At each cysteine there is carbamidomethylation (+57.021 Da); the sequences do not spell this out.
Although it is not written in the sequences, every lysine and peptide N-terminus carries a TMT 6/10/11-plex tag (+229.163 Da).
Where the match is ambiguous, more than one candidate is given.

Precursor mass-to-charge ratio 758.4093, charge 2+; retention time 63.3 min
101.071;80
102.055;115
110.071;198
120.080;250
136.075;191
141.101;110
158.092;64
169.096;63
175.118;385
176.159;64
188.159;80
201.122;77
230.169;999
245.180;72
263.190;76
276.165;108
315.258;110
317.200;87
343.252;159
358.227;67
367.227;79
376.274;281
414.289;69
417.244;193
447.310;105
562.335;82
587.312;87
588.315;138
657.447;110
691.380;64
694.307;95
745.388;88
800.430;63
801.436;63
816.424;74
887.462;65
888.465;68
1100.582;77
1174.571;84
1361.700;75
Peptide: IAEQELADLER
Conf.: 99%
Modified residues: only the fixed ones | Formula: C62[13C]4H111N16[15N]O23 | Precursor error: -6.8 ppm | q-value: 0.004 | From protein: Epithelial-stromal interaction protein 1 (Epsti1, Q8VDI1) | Protein positions: 80-90 | Species: Mus musculus | Neutral mass: 1514.804 Da | Order not shown by the fragments: E3-E5, L6-D8, L9-E10
Ions assigned:
intact tag	230.169
y1	175.118
y3	417.244
b1	343.252
imm. E	102.055
a1	315.258
imm. Q	101.071
b2	414.289
y1-NH3	158.092
b5 13C	801.436
b5	800.430

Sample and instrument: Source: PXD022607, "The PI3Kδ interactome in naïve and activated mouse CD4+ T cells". The sample was taken from Mus musculus. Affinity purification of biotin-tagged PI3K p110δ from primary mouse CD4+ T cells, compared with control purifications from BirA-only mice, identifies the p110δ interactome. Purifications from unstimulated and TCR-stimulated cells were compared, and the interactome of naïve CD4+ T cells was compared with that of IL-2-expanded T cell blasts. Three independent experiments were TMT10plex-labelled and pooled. Cleaved with trypsin. The instrument was Q Exactive Plus, and the fragmentation method was HCD.